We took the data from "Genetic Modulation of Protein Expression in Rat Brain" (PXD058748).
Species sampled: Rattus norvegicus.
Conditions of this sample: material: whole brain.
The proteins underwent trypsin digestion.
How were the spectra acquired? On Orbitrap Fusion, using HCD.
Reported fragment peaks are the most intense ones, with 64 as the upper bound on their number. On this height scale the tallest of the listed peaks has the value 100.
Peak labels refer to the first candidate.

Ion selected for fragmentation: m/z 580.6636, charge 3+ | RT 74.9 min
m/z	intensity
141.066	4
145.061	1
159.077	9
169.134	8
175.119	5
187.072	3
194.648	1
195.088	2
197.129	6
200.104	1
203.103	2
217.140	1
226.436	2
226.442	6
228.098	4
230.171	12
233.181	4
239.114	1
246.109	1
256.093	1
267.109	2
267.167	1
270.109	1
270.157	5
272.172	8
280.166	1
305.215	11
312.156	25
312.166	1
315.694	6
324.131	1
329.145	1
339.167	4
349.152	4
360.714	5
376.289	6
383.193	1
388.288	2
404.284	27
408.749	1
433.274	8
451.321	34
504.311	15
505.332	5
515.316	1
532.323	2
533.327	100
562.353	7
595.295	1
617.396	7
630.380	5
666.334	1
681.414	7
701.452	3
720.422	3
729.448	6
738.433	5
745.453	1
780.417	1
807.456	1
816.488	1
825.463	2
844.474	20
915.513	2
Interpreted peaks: 451.321: y1 +K(tmtpro) | 681.414: y3 +TE | 738.433: y4 +G | 825.463: y5 +S | 404.284: b1 +(tmtpro)-V | 533.327: b2 +E | 630.380: b3 +P | 729.448: b4 +V | 844.474: b5 +D | 915.513: b6 +A | 562.353: y2-H2O | 720.422: y4-H2O | 360.714: y4-H2O^2 | 807.456: y5-H2O | 515.316: b2-H2O | 376.289: a1 | 505.332: a2 | 701.452: a4 | 141.066: int(AS-H2O) | 145.061: int(SG) | 159.077: int(AS) | 169.134: int(PV-CO) | 187.072: int(DA) | 197.129: int(PV) | 228.098: int(SGT-H2O) | 246.109: int(SGT) | 312.156: int(PVD) | 383.193: int(PVDA) | 305.215: intact tag
Rank 1: (tmtpro)-VEPVDASGTEK(tmtpro)
Confidence: 99%
PTMs: a TMTpro tag on the N-terminus and a TMTpro tag on K11
Calculated monoisotopic mass: 1738.9598 Da
Mass error: +5.3 ppm
Source protein: 4-trimethylaminobutyraldehyde dehydrogenase (Aldh9a1, Q9JLJ3)
Protein's organism: Rattus norvegicus
Observed mass: 1738.969 Da